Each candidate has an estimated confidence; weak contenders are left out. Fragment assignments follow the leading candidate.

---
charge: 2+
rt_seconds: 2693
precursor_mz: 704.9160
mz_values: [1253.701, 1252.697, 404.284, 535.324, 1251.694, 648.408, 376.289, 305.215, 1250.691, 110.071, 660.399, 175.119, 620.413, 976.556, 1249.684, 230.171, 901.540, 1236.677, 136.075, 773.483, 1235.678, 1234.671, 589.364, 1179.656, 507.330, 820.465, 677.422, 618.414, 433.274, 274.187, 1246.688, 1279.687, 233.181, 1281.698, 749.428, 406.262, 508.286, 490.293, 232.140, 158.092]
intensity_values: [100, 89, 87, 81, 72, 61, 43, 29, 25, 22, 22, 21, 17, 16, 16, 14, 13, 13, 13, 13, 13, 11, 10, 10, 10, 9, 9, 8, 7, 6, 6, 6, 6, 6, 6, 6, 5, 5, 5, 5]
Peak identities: imm. Y at 136.075, y1-NH3 at 158.092, y1 at 175.119, y2 at 232.140, whole tag at 305.215, b1 at 433.274, b2 at 490.293, y4 at 508.286, b3 at 589.364, b4 at 660.399, y6 at 749.428, b5 at 773.483, y7 at 820.465, b6 at 901.540, y9 at 976.556
Candidate: [TMTpro]-QGVALQYLGR
ID confidence: 99%
Runners-up: none in contention
Formula: C57[13C]7H106N16[15N]2O17
Theoretical neutral mass: 1407.8159 Da
Precursor error: +1.1 ppm
Share of listed intensity explained: 20%
Backbone bonds with an ion: 8 of 9
Order taken from the database: Y7-L8

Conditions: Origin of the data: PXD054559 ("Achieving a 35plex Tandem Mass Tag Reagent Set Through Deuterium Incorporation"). The sample derives from Homo sapiens. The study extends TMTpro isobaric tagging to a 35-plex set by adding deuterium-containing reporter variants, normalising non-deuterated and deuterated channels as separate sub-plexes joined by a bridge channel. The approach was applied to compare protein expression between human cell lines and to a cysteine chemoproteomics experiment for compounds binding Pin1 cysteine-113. Sample conditions: material: cells. Proteins were cut into peptides with trypsin. Fragmentation = HCD.